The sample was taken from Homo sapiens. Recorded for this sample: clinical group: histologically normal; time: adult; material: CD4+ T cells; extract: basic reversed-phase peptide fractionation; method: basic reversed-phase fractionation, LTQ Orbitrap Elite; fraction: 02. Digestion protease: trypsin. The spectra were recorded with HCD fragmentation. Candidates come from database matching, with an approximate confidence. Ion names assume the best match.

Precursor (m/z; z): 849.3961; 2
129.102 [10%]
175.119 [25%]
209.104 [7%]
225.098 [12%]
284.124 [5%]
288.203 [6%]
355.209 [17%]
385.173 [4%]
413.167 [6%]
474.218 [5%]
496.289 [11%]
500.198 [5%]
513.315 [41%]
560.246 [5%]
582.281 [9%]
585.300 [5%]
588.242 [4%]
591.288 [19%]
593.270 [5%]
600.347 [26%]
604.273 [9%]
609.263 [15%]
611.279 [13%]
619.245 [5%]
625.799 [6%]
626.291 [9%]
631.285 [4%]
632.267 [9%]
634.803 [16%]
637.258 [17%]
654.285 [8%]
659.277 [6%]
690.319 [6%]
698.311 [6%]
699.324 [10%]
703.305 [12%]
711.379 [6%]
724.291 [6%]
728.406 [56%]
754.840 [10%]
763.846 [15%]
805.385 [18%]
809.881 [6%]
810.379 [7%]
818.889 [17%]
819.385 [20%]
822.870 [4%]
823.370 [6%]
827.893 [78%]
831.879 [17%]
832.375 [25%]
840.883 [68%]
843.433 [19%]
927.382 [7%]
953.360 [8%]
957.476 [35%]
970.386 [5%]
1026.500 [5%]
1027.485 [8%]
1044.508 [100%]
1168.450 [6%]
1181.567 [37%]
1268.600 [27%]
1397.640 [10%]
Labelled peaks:
y1: 175.12
int SH: 225.10
b2-NH3: 284.12
y2: 288.20
b3-NH3: 413.17
y4-NH3: 496.29
b4-NH3: 500.20
y4: 513.32
y10-H2O 2+: 582.28
y10 2+: 591.29
y5: 600.35
y11-H2O 2+: 625.80
y11-NH3 2+: 626.29
y11 2+: 634.80
b5-NH3: 637.26
b5: 654.29
y12-H2O 2+: 690.32
y12 2+: 699.32
y6-NH3: 711.38
b6-NH3: 724.29
y6: 728.41
y13-H2O 2+: 754.84
y13 2+: 763.85
parent-NH3 2+: 840.88
y7: 843.43
b8-NH3: 953.36
y8: 957.48
b8: 970.39
y9-H2O: 1026.50
y9-NH3: 1027.49
y9: 1044.51
b10-NH3: 1168.45
y10: 1181.57
y11: 1268.60
y12: 1397.64
Match: (+43.01)-KEESHSNDQSPQIR, very strong, 99%
PTMs: carbamylation on the N-terminus
Monoisotopic mass: 1696.7765 Da
Precursor mass error: +0.7 ppm
Share of listed intensity explained: 66%
Bond coverage: 12 of 13
From protein: Echinoderm microtubule-associated protein-like 4 (EML4, Q9HC35)
Residues: 129-142
Taxon: Homo sapiens
Observed mass: 1696.778 Da
Stretches of unproven order: P11-Q12